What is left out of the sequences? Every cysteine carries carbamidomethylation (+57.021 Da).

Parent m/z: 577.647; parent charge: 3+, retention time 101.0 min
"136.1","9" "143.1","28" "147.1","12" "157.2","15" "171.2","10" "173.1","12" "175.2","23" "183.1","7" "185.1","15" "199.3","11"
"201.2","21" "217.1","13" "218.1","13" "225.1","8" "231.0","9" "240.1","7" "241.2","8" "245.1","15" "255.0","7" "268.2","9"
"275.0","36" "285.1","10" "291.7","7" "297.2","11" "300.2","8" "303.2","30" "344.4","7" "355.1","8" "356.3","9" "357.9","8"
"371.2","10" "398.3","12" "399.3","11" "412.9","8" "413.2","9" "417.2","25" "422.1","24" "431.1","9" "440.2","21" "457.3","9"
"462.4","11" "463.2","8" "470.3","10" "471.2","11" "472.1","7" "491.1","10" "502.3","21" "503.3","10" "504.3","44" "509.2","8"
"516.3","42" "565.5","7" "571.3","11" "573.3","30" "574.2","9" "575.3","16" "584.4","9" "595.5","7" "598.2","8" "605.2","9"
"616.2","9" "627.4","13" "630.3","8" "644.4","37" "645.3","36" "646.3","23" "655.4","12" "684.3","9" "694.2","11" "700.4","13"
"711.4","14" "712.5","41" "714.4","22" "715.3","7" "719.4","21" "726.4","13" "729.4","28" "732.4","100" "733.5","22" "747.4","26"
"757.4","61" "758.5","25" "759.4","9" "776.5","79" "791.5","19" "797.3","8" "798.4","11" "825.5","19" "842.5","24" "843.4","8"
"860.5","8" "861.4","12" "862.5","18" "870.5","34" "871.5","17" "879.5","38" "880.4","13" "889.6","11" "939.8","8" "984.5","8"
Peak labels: [(147.1, "y1 +K"), (504.3, "y4 +PM[Oxidation]L"), (719.4, "y6 +NT"), (776.5, "y7 +G"), (889.6, "y8 +I"), (185.1, "b2 +IA"), (729.4, "b7"), (842.5, "b8 +L"), (422.1, "b8²⁺"), (711.4, "b7-H2O"), (712.5, "b7-NH3"), (412.9, "b8-H2O²⁺"), (157.2, "a2"), (843.4, "b8 isotope")]
Ranking:
#1 IANSITELIGNTPM[Oxidation]LK (confidence 99%)
PTMs: oxidation on M14
Molecular formula: C75H131N19O25S
Monoisotopic mass: 1729.9284 Da
Intensity explained: 20%
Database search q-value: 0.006
From protein: Cysteine synthase (AB1Y20_004784, A0AB34IZ40)
Taxon: Prymnesium parvum
Order not fixed by the main ion series: I1-A2, N3-E7, N11-T12, P13-L15

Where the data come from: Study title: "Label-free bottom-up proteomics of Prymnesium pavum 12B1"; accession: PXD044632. Biological source: Prymnesium parvum. Conditions of this sample: strain: 12B1; material: lyophilized cell pellet; extract: tryptic peptides (urea/SDS lysate). The protease used was trypsin. Instrument: Orbitrap Fusion, HCD. Fragment tolerance: 0.5 m/z.